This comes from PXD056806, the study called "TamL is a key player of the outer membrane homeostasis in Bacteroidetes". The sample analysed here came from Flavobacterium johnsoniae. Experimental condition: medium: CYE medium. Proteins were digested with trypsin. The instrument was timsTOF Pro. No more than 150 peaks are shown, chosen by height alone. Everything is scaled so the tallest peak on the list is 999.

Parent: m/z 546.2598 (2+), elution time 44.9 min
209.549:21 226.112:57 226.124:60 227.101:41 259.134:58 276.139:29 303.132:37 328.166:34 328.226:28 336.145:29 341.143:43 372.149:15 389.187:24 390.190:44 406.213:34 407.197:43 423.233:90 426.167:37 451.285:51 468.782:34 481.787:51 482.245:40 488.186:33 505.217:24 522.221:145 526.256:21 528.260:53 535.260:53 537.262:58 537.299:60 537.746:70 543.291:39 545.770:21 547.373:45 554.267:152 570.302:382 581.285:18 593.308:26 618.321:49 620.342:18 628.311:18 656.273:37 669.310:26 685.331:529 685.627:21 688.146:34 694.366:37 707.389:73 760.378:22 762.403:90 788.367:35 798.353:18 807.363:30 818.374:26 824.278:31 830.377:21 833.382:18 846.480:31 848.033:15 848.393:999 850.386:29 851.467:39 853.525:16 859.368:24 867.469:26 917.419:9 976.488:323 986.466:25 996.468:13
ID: DKYDFFTR
Estimated confidence: almost certain
Also possible: none
Modifications: none
Molecular formula: C51H70N12O15
Error: -3.0 ppm
Backbone bonds with an ion: 5 of 7
Protein: Uroporphyrinogen decarboxylase (hemE, A5FLE7)
Peaks accounted for:
423.233	y3
570.302	y4
685.331	y5
848.393	y6
976.488	y7
407.197	b3
522.221	b4
406.213	y3-NH3
830.377	y6-H2O
227.101	b2-NH3
389.187	b3-H2O
798.353	b6-H2O
537.262	prec-H2O^2
537.746	prec-NH3^2
426.167	int. YDF